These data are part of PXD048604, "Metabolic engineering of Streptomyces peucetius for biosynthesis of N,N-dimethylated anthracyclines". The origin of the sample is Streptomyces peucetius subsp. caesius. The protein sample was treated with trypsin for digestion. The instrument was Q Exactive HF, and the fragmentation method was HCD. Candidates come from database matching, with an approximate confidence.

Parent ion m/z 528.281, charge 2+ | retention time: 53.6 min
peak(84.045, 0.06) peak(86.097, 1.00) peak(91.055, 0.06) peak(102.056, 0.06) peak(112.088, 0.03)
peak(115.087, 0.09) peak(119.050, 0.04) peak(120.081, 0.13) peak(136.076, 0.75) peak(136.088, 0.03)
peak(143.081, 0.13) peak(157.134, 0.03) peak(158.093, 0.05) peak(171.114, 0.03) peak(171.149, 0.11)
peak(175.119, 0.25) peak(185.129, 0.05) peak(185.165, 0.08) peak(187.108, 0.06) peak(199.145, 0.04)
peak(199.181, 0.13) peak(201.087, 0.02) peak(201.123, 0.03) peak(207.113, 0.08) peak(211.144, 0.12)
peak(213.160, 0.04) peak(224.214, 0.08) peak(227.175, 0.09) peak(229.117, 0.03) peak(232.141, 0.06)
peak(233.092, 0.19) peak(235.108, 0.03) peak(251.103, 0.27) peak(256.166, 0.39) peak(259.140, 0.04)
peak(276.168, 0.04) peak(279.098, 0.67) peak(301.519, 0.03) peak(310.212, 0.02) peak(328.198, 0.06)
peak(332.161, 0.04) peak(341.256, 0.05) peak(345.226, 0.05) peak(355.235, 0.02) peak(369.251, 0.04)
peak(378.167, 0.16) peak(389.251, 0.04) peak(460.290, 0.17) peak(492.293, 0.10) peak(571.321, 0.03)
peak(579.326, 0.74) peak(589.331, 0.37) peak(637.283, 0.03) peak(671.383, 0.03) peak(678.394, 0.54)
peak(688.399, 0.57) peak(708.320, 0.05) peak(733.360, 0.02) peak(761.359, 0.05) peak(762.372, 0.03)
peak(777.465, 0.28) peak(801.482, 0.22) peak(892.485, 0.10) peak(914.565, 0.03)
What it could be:
1. YDVVSFLGR, 99%
Mods: none | Molecular formula: C49H74N12O14 | Cleavages seen: 8 of 8 | Species: Streptomyces peucetius
Peak labels: 86.10: imm L/I; 136.08: imm Y; 579.33: y(5); 279.10: b(2); 678.39: y(6); 777.47: y(7); 251.10: a(2); 175.12: y(1); 378.17: b(3); 120.08: imm F; 171.15: internal VV-CO; 492.29: y(4); 892.49: y(8); 207.11: internal SF-CO; 232.14: y(2); 187.11: internal VS; 328.20: y(3)-NH3; 158.09: y(1)-NH3; 345.23: y(3); 199.15: internal VV; 235.11: internal SF; 112.09: imm R-NH3; 171.11: internal LG